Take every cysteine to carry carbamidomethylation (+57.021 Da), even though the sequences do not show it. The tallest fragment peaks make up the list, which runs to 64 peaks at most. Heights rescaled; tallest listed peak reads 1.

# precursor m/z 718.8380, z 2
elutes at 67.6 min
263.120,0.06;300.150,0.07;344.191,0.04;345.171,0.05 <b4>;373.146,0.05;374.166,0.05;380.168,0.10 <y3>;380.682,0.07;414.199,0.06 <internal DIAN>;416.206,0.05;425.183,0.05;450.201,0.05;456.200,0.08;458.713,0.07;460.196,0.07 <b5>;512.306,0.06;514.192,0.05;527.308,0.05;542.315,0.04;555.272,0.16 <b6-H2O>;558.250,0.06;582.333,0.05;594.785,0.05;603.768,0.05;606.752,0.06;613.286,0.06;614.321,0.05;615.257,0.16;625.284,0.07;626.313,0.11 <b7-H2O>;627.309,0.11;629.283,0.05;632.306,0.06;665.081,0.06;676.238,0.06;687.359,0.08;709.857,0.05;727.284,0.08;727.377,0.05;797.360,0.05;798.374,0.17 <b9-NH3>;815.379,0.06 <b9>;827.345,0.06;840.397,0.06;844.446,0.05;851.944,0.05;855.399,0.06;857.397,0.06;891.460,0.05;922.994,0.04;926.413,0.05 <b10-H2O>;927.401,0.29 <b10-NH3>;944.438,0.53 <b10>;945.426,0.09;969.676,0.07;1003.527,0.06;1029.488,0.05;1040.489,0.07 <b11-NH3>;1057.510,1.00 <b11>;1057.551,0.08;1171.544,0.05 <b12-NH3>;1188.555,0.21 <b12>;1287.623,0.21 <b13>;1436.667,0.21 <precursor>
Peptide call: TVGSDIANGEIMVM, probability 0.99
PTMs: none; Theoretical neutral mass: 1435.6687 Da; Bond coverage: 7 of 13; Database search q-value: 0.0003; Precursor neutral mass: 1435.661 Da; Stretches of unproven order: T1-S4, I6-G9

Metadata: The protein sample was treated with trypsin for digestion.